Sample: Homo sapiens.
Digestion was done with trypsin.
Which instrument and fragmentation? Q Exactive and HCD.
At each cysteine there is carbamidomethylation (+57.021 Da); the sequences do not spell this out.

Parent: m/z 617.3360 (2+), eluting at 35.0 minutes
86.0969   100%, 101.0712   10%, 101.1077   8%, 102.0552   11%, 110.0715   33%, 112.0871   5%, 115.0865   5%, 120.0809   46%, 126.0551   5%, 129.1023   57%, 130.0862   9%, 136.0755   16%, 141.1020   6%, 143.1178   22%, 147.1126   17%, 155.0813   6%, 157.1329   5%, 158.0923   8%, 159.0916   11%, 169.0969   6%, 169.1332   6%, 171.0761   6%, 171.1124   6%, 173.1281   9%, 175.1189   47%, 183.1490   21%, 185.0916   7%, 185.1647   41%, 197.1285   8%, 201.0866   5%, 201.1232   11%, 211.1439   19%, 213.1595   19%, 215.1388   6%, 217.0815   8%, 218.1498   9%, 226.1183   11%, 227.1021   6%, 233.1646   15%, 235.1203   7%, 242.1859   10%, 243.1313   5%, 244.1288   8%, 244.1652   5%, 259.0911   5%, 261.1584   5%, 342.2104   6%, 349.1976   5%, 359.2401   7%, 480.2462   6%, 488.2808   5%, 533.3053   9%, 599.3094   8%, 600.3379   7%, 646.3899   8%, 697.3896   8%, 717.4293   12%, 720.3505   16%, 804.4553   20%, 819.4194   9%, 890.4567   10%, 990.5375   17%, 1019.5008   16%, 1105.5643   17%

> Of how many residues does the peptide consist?
Length: 11 residues.

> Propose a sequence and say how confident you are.
KDWSALSSLAR
Conf.: 0.99
Other candidates: n/a

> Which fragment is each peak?
immonium L/I at 86.10, a1 at 101.11, immonium R-NH3 at 112.09, y1-NH3 at 158.09, immonium W at 159.09, y1 at 175.12, b2-H2O at 226.12, b2-NH3 at 227.10, b2 at 244.13, y3-NH3 at 342.21, y3 at 359.24, y5 at 533.31, y6 at 646.39, y7 at 717.43, y8 at 804.46, y9 at 990.54, y10 at 1105.56